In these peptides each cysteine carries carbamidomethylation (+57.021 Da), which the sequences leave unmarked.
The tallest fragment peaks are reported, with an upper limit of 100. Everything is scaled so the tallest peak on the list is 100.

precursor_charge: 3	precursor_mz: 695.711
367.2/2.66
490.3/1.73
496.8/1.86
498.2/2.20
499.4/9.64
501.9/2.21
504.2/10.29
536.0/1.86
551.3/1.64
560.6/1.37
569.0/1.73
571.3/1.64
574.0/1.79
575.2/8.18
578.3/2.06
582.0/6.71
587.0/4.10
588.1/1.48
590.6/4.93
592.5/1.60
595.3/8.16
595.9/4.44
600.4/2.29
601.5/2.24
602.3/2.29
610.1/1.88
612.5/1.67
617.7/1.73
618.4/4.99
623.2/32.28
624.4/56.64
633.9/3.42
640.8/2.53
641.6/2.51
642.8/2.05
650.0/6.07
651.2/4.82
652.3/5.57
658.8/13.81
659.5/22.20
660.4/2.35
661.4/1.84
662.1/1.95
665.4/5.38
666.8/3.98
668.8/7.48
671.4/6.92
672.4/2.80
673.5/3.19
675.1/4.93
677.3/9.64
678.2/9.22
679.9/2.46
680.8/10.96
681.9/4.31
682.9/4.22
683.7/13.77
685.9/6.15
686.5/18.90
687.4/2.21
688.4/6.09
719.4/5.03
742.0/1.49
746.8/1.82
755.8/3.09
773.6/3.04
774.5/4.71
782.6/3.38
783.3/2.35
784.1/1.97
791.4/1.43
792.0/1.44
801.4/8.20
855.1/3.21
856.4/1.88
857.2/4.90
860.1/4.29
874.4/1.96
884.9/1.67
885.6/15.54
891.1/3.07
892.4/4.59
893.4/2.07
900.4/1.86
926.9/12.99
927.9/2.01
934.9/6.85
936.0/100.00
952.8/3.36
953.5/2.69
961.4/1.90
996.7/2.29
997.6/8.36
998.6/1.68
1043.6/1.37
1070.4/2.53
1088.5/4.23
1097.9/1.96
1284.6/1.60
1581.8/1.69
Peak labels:
y3 +GER(+6): 367.2
y4 +H: 504.2
y5 +A: 575.2
y6 +L: 688.4
y7 +L: 801.4
y9 +PV: 997.6
y9(2+): 499.4
y11(2+) +TT: 600.4
y12(2+) +H: 668.8
y13(2+) +T: 719.4
y15(2+) +FQ: 857.2
y16(2+) +G: 885.6
y17(2+) +T: 936.0
y17(3+): 624.4
b10: 1088.5
b15: 1581.8
b16(2+) +H: 860.1
y6-NH3: 671.4
y17-H2O(2+): 926.9
y6-NH3 13C: 672.4
y9 13C: 998.6
Ranked matches:
- TITGFQTHTTPVLLAHGER(+6) [0.99]
PTMs: a heavy SILAC label on R19; Monoisotopic mass: 2084.1110 Da; Share of listed intensity explained: 45%; Taxon: Mus musculus; Precursor neutral mass: 2084.111 Da; Residues the ladder does not order: T1-I2, F5-Q6, P11-V12, G17-R19

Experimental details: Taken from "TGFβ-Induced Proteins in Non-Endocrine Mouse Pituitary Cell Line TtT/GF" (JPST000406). The sample is from Mus musculus. Recorded for this sample: strain: TtT/GF; material: cultured cells; silac mix: vehicle (light) and TGFβ (heavy); fraction: fraction 15. Enzyme used for proteolysis: trypsin. Acquired on LTQ Orbitrap. Low-resolution MS/MS; allow 0.5 m/z on fragment masses.